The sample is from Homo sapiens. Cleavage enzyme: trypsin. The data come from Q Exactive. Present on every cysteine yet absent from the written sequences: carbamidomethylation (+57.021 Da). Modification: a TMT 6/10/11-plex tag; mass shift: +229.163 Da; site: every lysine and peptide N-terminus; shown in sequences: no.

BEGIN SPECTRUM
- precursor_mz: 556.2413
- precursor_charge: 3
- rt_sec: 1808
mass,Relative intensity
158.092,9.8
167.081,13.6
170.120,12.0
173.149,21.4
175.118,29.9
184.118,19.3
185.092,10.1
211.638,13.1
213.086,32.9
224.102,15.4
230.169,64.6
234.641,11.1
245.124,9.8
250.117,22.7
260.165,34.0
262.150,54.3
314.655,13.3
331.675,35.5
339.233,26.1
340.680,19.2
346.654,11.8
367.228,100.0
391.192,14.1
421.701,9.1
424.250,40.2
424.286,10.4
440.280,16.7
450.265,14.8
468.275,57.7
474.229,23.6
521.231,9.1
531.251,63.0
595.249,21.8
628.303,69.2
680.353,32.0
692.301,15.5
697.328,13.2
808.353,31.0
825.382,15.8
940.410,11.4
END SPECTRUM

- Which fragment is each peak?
  y1-17 = 158.092, y1 = 175.118, b1^2 = 184.118, internal-PD-28 = 185.092, internal-PD = 213.086, intact tag = 230.169, b2^2 = 234.641, y2-17 = 245.124, y2 = 262.150, y6-64^2 = 314.655, b4-18^2 = 331.675, a1 = 339.233, b4^2 = 340.680, y6^2 = 346.654, b1 = 367.228, y3 = 391.192, a2 = 440.280, b2-18 = 450.265, b2 = 468.275, y4-64 = 474.229, y5-64 = 531.251, y5 = 595.249, y6-64 = 628.303, b4 = 680.353, y6 = 692.301

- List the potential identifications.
  HTPDQS[Phospho]PGM[Oxidation]ESR
Probability correct: 99%

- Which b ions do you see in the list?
  b1, b2 and b4.

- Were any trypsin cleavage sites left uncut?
  Zero missed sites.

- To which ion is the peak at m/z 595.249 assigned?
  m/z 595.249 corresponds to y5, i.e. the last 5 residues (GMESR), charge 1+.

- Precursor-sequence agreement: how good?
  The calculated m/z comes out at 556.2413, for an error of 0.0 ppm.